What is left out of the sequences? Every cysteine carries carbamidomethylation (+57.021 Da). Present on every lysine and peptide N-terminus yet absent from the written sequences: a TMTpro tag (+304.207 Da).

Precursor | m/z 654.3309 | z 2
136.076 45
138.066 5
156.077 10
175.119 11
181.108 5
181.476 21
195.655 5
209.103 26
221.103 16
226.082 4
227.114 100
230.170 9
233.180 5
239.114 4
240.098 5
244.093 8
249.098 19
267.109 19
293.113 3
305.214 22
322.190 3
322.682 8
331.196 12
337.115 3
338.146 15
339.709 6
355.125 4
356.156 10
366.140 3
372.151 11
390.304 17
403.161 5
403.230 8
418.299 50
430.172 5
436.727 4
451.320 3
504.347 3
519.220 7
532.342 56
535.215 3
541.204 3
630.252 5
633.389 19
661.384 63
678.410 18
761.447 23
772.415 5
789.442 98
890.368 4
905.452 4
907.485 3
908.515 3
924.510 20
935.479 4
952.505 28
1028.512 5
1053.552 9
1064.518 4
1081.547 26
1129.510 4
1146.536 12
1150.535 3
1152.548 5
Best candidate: LNEQYEHA
Reliability: very strong
PTMs: only the fixed ones
Calculated mass: 1306.6478 Da
Precursor mass error: -0.4 ppm
Explained intensity: 78%
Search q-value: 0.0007
Measured neutral mass: 1306.647 Da
Order not shown by the fragments: H7-A8
Peak annotations: {"136.08": "Imm-Y", "209.10": "y2-H2O", "226.08": "int(NE-H2O)", "227.11": "y2", "239.11": "int(EH-CO)", "244.09": "int(NE)", "249.10": "int(EH-H2O)", "267.11": "int(EH)", "293.11": "int(YE)", "305.21": "intact tag", "338.15": "y3-H2O", "356.16": "y3", "372.15": "int(NEQ)", "390.30": "a1", "418.30": "b1", "430.17": "int(YEH)", "504.35": "a2", "519.22": "y4", "532.34": "b2", "535.22": "int(NEQY)", "630.25": "y5-NH3", "633.39": "a3", "661.38": "b3", "761.45": "a4", "772.42": "b4-NH3", "789.44": "b4", "890.37": "y7", "924.51": "a5", "935.48": "b5-NH3", "952.51": "b5", "1053.55": "a6", "1064.52": "b6-NH3", "1081.55": "b6"}

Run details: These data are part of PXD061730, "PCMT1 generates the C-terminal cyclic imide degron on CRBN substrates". Organisms in this study: Homo sapiens and Mus musculus. Proteolytic enzyme: trypsin. Fragmentation was carried out by HCD, with Orbitrap Eclipse as the instrument.